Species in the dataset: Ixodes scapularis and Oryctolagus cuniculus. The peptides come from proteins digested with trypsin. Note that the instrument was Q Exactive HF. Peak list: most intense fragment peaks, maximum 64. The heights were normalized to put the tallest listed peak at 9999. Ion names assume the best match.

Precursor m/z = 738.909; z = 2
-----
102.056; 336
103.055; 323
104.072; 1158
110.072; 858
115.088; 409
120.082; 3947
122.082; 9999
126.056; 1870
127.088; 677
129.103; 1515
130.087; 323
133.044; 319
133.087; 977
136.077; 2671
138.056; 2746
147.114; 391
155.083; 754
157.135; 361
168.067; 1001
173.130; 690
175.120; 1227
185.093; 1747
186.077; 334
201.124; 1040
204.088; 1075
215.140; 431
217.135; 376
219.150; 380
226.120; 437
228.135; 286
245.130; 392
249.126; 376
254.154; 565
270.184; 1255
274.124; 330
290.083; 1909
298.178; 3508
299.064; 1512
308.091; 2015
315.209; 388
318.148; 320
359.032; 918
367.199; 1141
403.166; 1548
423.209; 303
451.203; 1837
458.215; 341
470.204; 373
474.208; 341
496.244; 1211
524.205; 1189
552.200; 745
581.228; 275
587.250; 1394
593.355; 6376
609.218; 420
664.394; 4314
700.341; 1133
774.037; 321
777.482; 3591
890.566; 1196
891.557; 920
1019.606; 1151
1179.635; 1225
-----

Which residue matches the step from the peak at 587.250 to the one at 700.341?
The match is leucine or isoleucine (L/I): gap 113.091, residue mass 113.084.

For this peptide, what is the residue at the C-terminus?
Arginine, written R.

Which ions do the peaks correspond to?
[(175.120, "y1 +R"), (593.355, "y5"), (664.394, "y6 +A"), (777.482, "y7 +L"), (890.566, "y8 +I"), (1019.606, "y9 +E"), (1179.635, "y10 +C(cam)"), (185.093, "b2 +(ac)-AA"), (298.178, "b3 +L"), (458.215, "b4 +C(cam)"), (587.250, "b5 +E"), (700.341, "b6 +I"), (270.184, "a3"), (403.166, "internal LC(cam)E"), (474.208, "internal ALC(cam)E"), (102.056, "Imm-E"), (110.072, "Imm-H"), (133.044, "Imm-C(cam)")]

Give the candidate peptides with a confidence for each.
(ac)-AALC(cam)EILAPHLAR
Conf.: 99%
Other possibilities: nothing close

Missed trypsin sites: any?
Zero missed sites.

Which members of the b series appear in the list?
b2, b3, b4, b5 and b6.